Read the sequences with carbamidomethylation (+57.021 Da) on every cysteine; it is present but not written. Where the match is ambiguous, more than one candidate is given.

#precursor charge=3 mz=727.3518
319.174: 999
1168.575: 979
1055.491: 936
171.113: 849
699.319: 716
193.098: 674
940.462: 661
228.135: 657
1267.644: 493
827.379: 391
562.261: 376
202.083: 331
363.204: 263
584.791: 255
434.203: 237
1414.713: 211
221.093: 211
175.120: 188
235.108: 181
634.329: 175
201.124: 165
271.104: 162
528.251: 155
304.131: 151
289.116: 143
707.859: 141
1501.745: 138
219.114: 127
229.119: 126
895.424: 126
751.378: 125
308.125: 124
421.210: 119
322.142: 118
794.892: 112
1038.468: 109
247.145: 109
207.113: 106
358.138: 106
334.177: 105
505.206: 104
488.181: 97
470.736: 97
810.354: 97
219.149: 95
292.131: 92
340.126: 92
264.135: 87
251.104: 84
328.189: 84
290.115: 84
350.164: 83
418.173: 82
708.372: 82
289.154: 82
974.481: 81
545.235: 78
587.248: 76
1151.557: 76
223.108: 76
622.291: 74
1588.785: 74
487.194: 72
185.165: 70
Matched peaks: b2 at 171.11, y1 at 175.12, internal-GY-CO at 193.10, internal-ID-CO at 201.12, internal-SN at 202.08, internal-SF-CO at 207.11, internal-FV-CO at 219.15, internal-GY at 221.09, internal-YS-CO at 223.11, b3 at 228.14, internal-ID at 229.12, internal-SF at 235.11, internal-FV at 247.15, internal-YS at 251.10, internal-SNS-H2O at 271.10, internal-SNS at 289.12, internal-GYS-H2O at 290.12, internal-AGY at 292.13, internal-SSF-H2O at 304.13, internal-GYS at 308.13, y3 at 319.17, internal-SSF at 322.14, internal-VID at 328.19, internal-SFV at 334.18, y6 2+ at 350.16, internal-SSFV at 421.21, y4 at 434.20, y8 2+ at 470.74, y9 2+ at 528.25, y5-NH3 at 545.24, y5 at 562.26, y10 2+ at 584.79, y11 2+ at 634.33, y6 at 699.32, y12 2+ at 707.86, y13 2+ at 751.38, y14 2+ at 794.89, y7-NH3 at 810.35, y7 at 827.38, y16 2+ at 895.42, y8 at 940.46, y9-NH3 at 1038.47, y9 at 1055.49, y10-NH3 at 1151.56, y10 at 1168.58, y11 at 1267.64, y12 at 1414.71, y13 at 1501.75, y14 at 1588.79
Putative peptide: VAGYSNSSFVIDLQHQDGSR (prob. 99%)
Mass error: +1.9 ppm
Cleavages seen: 16 of 19
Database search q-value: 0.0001
From protein: S-layer protein (KsCSTR_09970, A0A6G7GLF5)
Residues: 563-582
Protein's organism: Kuenenia stuttgartiensis
Neutral mass: 2179.034 Da

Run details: Organisms in this study: Candidatus Kuenenia stuttgartensis and Candidatus Brocadia sapporoensis. Recorded for this sample: material: enrichment culture biomass. Protease: trypsin. MS instrument: Q Exactive | fragmentation: HCD.